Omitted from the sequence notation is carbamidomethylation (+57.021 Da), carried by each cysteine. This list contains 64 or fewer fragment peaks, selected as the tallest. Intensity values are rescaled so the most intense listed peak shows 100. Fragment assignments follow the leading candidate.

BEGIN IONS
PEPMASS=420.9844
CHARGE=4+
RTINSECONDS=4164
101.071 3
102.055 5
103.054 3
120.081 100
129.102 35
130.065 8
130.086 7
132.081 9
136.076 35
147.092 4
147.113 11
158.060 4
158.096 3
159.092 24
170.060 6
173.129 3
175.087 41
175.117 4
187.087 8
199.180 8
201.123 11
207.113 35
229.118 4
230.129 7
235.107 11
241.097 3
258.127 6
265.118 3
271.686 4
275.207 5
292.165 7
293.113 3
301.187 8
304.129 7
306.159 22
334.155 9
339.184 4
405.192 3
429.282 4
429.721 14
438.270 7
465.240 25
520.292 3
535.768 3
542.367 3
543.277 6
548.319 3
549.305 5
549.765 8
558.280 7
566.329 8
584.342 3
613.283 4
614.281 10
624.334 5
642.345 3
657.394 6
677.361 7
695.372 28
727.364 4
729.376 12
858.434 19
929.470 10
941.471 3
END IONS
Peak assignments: 147.113 is y1+ +K; 301.187 is y3+ +GP; 429.282 is y4+ +K; 542.367 is y5+ +I; 271.686 is y5++; 657.394 is y6+ +D; 520.292 is y10++; 584.342 is y11++ +K; 229.118 is b2+ +VE; 642.345 is b6+; 129.102 is y1-H2O+; 130.086 is y1-NH3+; 624.334 is b6-H2O+; 201.123 is a2+; 102.055 is imm E
Peptide candidates:
1. VEGDLKGPDIDIKGPK [0.50]
2. VEGDIKGPEVDIKGPK [0.35]
Different peptides fit this precursor.
Precursor neutral mass: 1679.908 Da

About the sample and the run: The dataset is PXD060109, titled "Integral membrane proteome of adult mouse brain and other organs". Sample source (organism): Mus musculus. Label-free quantitative proteomics of integral membrane fractions from brain and other organs of adult wild-type mice, used to compare the abundance of calcium transport systems (PMCA, NCX, SERCA) across tissues. There is one run per tissue. Conditions of this sample: genotype: wild type; material: lung; extract: integral membrane fraction (carbonate-extracted); time: adult. Protein cleavage by trypsin.